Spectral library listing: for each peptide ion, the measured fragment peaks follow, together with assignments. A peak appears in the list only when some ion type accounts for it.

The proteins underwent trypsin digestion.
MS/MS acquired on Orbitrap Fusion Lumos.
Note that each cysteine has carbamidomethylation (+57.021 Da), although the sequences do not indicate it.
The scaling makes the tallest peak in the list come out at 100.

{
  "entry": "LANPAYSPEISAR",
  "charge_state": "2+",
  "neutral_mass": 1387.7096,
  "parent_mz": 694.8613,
  "m_z": [136.076,141.102,157.133,169.097,175.118,185.128,186.086,212.101,227.101,283.139,299.173,332.161,333.190,336.684,340.186,380.199,446.271,450.230,545.775,672.364,759.396,922.461,993.494,1090.549,1204.596],
  "h": [5,9,9,12,11,15,4,6,5,4,6,4,5,6,5,4,7,7,14,43,54,79,37,100,7],
  "ion": ["Imm-Y","int(PA-CO)","a2","int(PA)","y1","b2","int(AN)","int(NP)","int(PE)","int(ANP)","b3","int(PAY)","y3","y6^2+","int(PEI)","y7^2+","y4","b5-NH3","y10^2+","y6","y7","y8","y9","y10","y11"]
}
Confidence: 99%

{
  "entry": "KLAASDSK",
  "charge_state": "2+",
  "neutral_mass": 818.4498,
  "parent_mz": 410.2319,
  "m_z": [101.107,129.102,130.086,147.112,216.134,224.175,225.160,234.144,242.186,256.167,345.140,346.183,349.172,436.204,489.229,507.240,568.309,578.273,586.317],
  "h": [7,100,13,23,12,5,3,57,4,4,5,3,9,16,6,14,4,65,10],
  "ion": ["a1","y1-H2O","y1-NH3","y1","y2-H2O","b2-H2O","b2-NH3","y2","b2","int(LAA)","int(AASD)","y7^2+","y3","y4","y5-H2O","y5","b6-H2O","y6","b6"]
}
Confidence: 99%

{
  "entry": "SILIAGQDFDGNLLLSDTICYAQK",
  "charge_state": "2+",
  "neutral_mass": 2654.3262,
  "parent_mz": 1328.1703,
  "m_z": [173.125,197.127,199.178,201.123,215.140,227.176,314.207,341.219,346.205,427.290,509.267,669.305,883.428,998.463,1085.490,1198.570,1311.656,1424.730],
  "h": [28,12,12,100,13,29,95,20,18,18,24,90,63,34,84,71,36,28],
  "ion": ["a2","int(TI-H2O)","int(IL-CO)","b2","int(TI)","int(IL)","b3","int(NLL)","y3","b4","y4","y5","y7","y8","y9","y10","y11","y12"]
}
Confidence: 99%

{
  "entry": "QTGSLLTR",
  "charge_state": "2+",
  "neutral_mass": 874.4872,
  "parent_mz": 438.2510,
  "m_z": [175.119,212.103,213.087,240.134,258.144,276.166,357.141,389.250,502.334,589.367,628.376,646.388,729.420,747.433],
  "h": [33,9,8,9,6,27,6,58,30,13,5,100,8,31],
  "ion": ["y1","b2-H2O","b2-NH3","int(GSL-H2O)","int(GSL)","y2","b4-NH3","y3","y4","y5","y6-H2O","y6","y7-H2O","y7"]
}
Confidence: 99%